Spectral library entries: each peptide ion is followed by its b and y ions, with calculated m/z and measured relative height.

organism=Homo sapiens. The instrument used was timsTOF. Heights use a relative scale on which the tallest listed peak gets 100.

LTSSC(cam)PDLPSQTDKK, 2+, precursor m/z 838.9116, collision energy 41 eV
549.234	100	b5
761.313	75	b7
803.426	53	y7
874.398	18	b8
916.510	53	y8
1128.589	93	y10
1402.615	72	b13

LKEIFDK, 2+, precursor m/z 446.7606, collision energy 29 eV
262.140	23	y2
371.229	47	b3
409.208	54	y3
522.292	55	y4
651.335	56	y5
746.408	29	b6
779.430	100	y6

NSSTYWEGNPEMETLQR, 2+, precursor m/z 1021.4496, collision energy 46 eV
289.114	30	b3
303.178	56	y2
416.262	55	y3
517.309	62	y4
553.225	48	b5
646.352	46	y5
739.305	80	b6
777.392	29	y6
868.347	38	b7
906.435	6	y7
925.369	31	b8
1003.488	100	y8
1039.412	19	b9
1117.531	36	y9
1174.552	36	y10
1303.595	27	y11

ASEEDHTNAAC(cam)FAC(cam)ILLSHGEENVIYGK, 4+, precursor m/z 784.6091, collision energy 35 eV
367.198	100	y3
417.162	42	b4
478.191	10	b9(2+)
480.282	25	y4
513.710	49	b10(2+)
573.283	44	y10(2+)
593.725	62	b11(2+)
616.799	22	y11(2+)
667.259	59	b12(2+)
673.341	51	y12(2+)
702.778	51	b13(2+)
729.883	49	y13(2+)
786.425	45	y14(2+)
866.440	53	y15(2+)
884.338	8	b8
901.959	65	y16(2+)
955.375	17	b9
975.493	62	y17(2+)
1008.500	29	y9
1026.412	16	b10
1055.508	70	y18(2+)
1145.559	5	y10
1186.443	27	b11
1232.591	25	y11

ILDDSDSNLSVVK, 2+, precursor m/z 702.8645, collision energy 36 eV
227.175	59	b2
246.181	54	y2
342.202	100	b3
432.282	35	y4
457.229	27	b4
544.261	22	b5
545.366	33	y5
659.409	51	y6
746.441	37	y7
860.363	32	b8
861.468	43	y8
948.500	32	y9
973.447	35	b9
1063.527	33	y10
1159.548	7	b11
1178.554	74	y11
1291.638	48	y12

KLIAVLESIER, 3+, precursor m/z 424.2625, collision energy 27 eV
304.162	29	y2
417.246	23	y3
426.307	37	b4
484.313	16	b9(2+)
504.278	42	y4
525.376	30	b5
633.320	100	y5
638.460	49	b6
746.404	31	y6
767.503	18	b7

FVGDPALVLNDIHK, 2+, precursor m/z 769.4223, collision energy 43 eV
247.144	48	b2
284.172	76	y2
397.256	54	y3
419.193	35	b4
512.283	59	y4
516.245	100	b5
587.282	60	b6
626.326	79	y5
700.366	74	b7
739.410	95	y6
838.478	55	y7
951.562	65	y8
1022.599	51	y9
1119.652	31	y10
1234.679	18	y11
1291.700	52	y12

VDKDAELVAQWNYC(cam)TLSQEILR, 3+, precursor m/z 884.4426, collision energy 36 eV
288.203	74	y2
401.287	41	y3
458.225	61	b4
480.280	41	y8(2+)
529.262	96	b5
530.330	39	y4
560.295	100	y9(2+)
628.320	59	b11(2+)
641.827	63	y10(2+)
658.304	90	b6
658.388	50	y5
685.341	62	b12(2+)
698.848	69	y11(2+)
745.420	96	y6
766.873	92	b13(2+)
771.388	45	b7
791.888	56	y12(2+)
855.917	32	y13(2+)
858.504	69	y7
870.457	54	b8
891.436	44	y14(2+)
897.412	24	b15(2+)
940.970	37	y15(2+)
941.494	31	b9
953.954	77	b16(2+)
959.552	17	y8
997.512	34	y16(2+)
1069.552	29	b10
1119.583	38	y9
1182.562	17	b20(2+)
1396.689	23	y11

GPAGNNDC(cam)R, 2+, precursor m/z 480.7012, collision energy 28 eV
335.150	33	y2
397.183	35	b5
450.177	30	y3
564.219	38	y4
626.253	26	b7
678.262	14	y5
735.284	77	y6
806.321	100	y7

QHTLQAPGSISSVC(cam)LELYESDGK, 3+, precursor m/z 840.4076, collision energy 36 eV
266.125	48	b2
406.193	45	y4
406.195	56	y7(2+)
460.733	47	b9(2+)
480.257	36	b4
535.236	50	y5
560.791	65	b11(2+)
604.307	43	b12(2+)
607.274	38	y10(2+)
608.315	28	b5
656.808	50	y11(2+)
679.352	20	b6
698.299	100	y6
700.324	36	y12(2+)
733.856	43	b14(2+)
743.840	55	y13(2+)
776.405	46	b7
790.398	58	b15(2+)
811.383	43	y7
833.426	26	b8
854.920	45	b16(2+)
920.458	36	b9
920.935	27	y17(2+)
940.426	24	y8
956.454	27	y18(2+)
992.993	34	b18(2+)
1033.542	36	b10
1053.510	16	y9
1101.031	12	b20(2+)
1196.078	25	y22(2+)
1213.541	54	y10
1306.675	22	b13
1312.609	27	y11
1486.673	15	y13